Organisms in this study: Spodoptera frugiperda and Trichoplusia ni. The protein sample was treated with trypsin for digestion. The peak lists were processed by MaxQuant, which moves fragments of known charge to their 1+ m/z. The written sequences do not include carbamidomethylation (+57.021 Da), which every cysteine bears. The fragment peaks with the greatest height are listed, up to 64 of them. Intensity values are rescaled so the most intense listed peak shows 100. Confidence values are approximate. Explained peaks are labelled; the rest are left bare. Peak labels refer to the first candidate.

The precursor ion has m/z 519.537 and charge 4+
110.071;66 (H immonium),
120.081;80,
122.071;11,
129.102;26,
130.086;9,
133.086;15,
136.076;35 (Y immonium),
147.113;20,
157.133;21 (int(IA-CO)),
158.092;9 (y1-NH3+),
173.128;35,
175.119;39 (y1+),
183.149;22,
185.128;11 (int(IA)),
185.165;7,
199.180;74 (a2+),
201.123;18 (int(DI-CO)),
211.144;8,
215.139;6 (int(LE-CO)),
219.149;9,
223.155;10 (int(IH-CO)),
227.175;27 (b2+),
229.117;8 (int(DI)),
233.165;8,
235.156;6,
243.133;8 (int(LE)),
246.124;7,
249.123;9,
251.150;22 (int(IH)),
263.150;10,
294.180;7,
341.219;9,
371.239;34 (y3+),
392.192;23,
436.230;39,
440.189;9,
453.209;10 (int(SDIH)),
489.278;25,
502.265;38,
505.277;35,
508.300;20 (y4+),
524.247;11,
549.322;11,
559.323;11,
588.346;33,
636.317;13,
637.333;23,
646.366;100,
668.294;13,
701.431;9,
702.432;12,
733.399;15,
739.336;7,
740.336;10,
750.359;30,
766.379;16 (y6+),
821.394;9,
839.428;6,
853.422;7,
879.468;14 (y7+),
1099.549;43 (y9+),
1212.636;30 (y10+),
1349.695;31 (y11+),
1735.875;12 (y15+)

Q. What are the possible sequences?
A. ILIASDIHLGYLEEHPVR
ID confidence: almost certain, 99%

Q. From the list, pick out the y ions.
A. y1, y3, y4, y6, y7, y9, y10, y11 and y15.

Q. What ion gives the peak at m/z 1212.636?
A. m/z 1212.636 is identified as y10+, representing the last 10 residues (LGYLEEHPVR), charge 1+.

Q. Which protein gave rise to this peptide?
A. Double-strand break repair protein (LOC118263515, A0A2H1WIB5, Spodoptera frugiperda), residues 17 to 34.